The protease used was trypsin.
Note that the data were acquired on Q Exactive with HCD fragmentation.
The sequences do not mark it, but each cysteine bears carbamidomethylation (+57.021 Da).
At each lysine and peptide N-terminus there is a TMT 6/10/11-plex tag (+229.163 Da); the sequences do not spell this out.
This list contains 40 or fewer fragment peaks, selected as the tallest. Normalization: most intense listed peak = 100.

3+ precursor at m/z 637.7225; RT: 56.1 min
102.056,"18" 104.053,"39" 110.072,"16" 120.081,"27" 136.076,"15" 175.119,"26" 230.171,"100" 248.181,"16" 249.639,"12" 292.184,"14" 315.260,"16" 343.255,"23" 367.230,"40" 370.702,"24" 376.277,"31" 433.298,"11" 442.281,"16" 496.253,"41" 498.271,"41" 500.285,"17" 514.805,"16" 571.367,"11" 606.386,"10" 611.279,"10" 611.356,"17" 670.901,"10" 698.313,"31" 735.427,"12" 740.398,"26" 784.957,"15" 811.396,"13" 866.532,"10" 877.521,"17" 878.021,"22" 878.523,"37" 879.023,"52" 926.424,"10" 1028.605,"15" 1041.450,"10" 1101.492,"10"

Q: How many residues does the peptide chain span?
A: It has 13 residues.

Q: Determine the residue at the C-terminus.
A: The residue is lysine (K).

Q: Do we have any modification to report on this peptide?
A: No, nothing to report.

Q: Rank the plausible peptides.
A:
* IVEGVRPPVEMVK: 99%

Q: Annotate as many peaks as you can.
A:
  102.06 immonium E
  104.05 immonium M
  230.17 cleaved tag
  315.26 a1
  343.26 b1
  376.28 y1
  442.28 b6++
  514.81 y7++
  571.37 b3
  606.39 y3
  670.90 y10++
  735.43 y4
  784.96 y12++
  866.53 b6-NH3
  1028.61 y7

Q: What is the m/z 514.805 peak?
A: The peak at m/z 514.805 is the ion y7++, which here means the last 7 residues (PPVEMVK), charge 2+.